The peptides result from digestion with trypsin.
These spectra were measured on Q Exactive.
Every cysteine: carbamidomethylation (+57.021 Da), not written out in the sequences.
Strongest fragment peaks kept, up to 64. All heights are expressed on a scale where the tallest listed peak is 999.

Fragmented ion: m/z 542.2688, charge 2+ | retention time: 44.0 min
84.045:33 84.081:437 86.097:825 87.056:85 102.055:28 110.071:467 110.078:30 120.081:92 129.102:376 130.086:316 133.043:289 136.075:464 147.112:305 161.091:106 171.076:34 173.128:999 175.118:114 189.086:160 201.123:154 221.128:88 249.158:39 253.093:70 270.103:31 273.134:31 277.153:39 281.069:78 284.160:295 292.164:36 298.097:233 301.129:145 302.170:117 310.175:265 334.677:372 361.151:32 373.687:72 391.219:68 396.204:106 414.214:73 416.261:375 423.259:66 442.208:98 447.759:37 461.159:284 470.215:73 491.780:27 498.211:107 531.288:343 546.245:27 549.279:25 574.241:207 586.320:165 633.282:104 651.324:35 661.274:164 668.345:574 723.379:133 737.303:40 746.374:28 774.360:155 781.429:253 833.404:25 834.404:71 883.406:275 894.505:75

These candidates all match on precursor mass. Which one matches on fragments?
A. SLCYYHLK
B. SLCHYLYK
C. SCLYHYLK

B, namely SLCHYLYK. Number of matched b and y ions: 6 for A, 12 for B and 5 for C.

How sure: near certain
Ions assigned:
84.081  immonium K-NH3
86.097  immonium L/I
110.071  immonium H
129.102  y1-H2O
130.086  y1-NH3
133.043  immonium C(cam)
136.075  immonium Y
147.112  y1
173.128  a2
201.123  b2
249.158  internal-YL-CO
270.103  internal-CH-CO
273.134  internal-HY-CO
277.153  internal-YL
292.164  y2-H2O
298.097  internal-CH
301.129  internal-HY
310.175  y2
361.151  b3
414.214  internal-HYL
423.259  y3
442.208  y6++
461.159  internal-CHY
470.215  a4
498.211  b4
574.241  internal-LCHY
586.320  y4
633.282  a5
661.274  b5
723.379  y5
774.360  b6
883.406  y6
Another precursor seems to contribute: TSLIHDGLAR (2+), giving y1 175.118, b2 189.086, b3 302.170, y4 416.261, y5 531.288, y6 668.345, y7 781.429